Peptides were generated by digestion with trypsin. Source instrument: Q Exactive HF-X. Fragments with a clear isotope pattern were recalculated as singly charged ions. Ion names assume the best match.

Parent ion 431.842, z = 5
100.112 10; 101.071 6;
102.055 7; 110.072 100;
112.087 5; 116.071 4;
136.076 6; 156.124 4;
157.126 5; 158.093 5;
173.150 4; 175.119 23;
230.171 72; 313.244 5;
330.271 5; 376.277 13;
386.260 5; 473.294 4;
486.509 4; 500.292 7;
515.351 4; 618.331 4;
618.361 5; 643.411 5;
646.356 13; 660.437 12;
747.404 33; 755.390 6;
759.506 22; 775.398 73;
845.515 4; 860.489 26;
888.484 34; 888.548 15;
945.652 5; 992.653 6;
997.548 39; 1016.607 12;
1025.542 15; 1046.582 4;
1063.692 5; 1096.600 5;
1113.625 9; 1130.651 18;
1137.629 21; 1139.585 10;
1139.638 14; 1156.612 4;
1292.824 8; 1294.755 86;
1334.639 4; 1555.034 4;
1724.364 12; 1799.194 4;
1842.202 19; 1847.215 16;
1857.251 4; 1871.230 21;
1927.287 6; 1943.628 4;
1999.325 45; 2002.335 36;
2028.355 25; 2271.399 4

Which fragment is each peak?
y1 175.12 | y3 660.44 | y4 759.51 | y5 888.55 | y6 1016.61 | y7 1130.65 | b3 646.36 | b4 775.40 | b5 888.48 | b6 1025.54 | b7 1139.59 | y1-NH3 158.09 | y2-NH3 515.35 | y3-NH3 643.41 | y7-NH3 1113.63 | b2-NH3 500.29 | a3 618.36 | a4 747.40 | a5 860.49 | a6 997.55 | Q immonium 101.07 | E immonium 102.06 | H immonium 110.07 | R-NH3 immonium 112.09 | intact tag 230.17

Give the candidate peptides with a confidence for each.
  [TMT6plex]-RMEELHNQEVQK[TMT6plex]R: firm, 99%

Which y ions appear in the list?
y1, y3, y4, y5, y6 and y7.

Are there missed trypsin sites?
2, C-terminal to R1 and K12.

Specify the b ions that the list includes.
b3, b4, b5, b6 and b7.

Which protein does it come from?
Non-POU domain-containing octamer-binding protein (NONO, Q15233), residues 325 to 337.